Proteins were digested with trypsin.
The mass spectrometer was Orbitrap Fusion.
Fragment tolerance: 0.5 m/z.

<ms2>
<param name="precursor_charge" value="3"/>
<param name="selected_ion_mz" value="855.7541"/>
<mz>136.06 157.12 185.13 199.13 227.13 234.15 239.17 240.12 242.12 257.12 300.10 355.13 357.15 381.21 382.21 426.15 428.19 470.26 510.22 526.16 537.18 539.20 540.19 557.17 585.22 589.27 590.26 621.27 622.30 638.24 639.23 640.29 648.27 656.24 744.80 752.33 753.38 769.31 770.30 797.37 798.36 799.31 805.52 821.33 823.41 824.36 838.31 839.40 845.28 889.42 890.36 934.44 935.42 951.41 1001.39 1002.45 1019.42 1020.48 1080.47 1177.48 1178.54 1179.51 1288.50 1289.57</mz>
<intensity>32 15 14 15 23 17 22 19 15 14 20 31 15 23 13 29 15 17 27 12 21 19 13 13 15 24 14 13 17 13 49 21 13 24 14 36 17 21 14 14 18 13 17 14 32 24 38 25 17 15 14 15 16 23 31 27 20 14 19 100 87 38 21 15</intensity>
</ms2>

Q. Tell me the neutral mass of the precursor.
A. By the relation M = (m/z − 1.00728) × 3, M is 2564.240 Da.

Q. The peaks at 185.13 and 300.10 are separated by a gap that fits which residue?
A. The distance between the peaks is 114.97, which fits the residue mass of aspartate (D), 115.03.

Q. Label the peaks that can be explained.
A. 136.06 imm. Y, 157.12 a2, 185.13 b2, 234.15 y2, 300.10 b3, 381.21 y3, 428.19 b5, 510.22 y4, 589.27 y10++, 621.27 y5-H2O, 638.24 b8-H2O, 639.23 y5, 640.29 y5 isotope, 656.24 b8, 752.33 y6, 753.38 y6 isotope, 769.31 b9, 823.41 y7, 838.31 b10-H2O, 839.40 b10-H2O isotope, 934.44 y8-NH3, 951.41 y8, 1001.39 b11-H2O, 1019.42 b11, 1020.48 b11 isotope, 1080.47 y9, 1177.48 y10, 1178.54 y10 isotope, 1288.50 y11-NH3, 1289.57 y11-NH3 isotope

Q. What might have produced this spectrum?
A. IADAGGGNLSYIQQPEQAIEEFSK, 0.99

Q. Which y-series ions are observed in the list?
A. y2, y3, y4, y5, y6, y7, y8, y9 and y10.